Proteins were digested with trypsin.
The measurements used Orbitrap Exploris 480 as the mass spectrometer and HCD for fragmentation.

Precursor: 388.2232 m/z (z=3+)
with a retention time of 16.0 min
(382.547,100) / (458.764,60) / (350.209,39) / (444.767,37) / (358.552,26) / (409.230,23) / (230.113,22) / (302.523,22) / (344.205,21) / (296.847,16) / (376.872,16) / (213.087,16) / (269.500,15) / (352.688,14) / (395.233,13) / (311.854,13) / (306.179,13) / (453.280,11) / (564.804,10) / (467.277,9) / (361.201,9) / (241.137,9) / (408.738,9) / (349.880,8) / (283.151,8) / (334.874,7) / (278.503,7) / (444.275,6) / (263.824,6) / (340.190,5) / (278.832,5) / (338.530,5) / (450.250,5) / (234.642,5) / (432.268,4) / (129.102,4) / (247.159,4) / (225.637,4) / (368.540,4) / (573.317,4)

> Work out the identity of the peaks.
- 230.113: y_2
- 225.637: b_3^2
- 283.151: b_4^2
- 361.201: b_5^2
- 467.277: b_7^2
- 213.087: y_2-NH3
- 352.688: b_5-NH3^2
- 408.738: b_6-H2O^2
- 409.230: b_6-NH3^2
- 458.764: b_7-NH3^2
- 382.547: p-NH3^3

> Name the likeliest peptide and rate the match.
HRRDRIVPN (firm)

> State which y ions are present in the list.
y2.

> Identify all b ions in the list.
b3, b4, b5 and b7.

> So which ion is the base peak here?
m/z 382.547, ion p-NH3^3, the whole peptide after loss of ammonia.

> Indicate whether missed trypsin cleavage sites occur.
3 missed, following R2, R3 and R5.